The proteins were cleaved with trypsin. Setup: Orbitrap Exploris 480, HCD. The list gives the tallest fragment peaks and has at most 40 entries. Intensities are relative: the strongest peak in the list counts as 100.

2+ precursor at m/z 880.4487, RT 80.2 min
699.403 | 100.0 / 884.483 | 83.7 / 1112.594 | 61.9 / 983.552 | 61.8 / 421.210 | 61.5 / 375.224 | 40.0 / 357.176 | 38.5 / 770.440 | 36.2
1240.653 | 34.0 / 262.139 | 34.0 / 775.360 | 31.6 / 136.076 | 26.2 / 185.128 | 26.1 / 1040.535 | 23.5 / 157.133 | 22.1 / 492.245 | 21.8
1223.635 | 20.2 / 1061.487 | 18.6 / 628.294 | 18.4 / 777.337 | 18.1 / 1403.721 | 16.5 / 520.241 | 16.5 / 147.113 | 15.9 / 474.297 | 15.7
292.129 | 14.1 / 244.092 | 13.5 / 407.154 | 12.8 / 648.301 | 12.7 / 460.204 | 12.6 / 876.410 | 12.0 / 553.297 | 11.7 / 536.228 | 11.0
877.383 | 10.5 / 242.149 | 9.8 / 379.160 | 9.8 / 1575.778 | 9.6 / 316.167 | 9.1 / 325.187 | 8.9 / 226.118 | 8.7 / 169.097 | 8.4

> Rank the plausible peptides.
LAGDYQEVNAPQVLDK
Confidence in the match: high

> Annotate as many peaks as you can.
Y immonium	136.076
y1	147.113
a2	157.133
int AP	169.097
b2	185.128
int PQ	226.118
b3	242.149
int AGD	244.092
y2	262.139
int YQ	292.129
int PQV	325.187
b4	357.176
y3	375.224
int DYQ	407.154
y4	474.297
a5	492.245
b5	520.241
int PQVLD	553.297
b6	648.301
y6	699.403
y7	770.440
b7	777.337
b8	876.410
y8	884.483
y9	983.552
b10	1061.487
y10	1112.594
y11-NH3	1223.635
y11	1240.653
y12	1403.721
y14	1575.778

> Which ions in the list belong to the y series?
y1, y2, y3, y4, y6, y7, y8, y9, y10, y11, y12 and y14.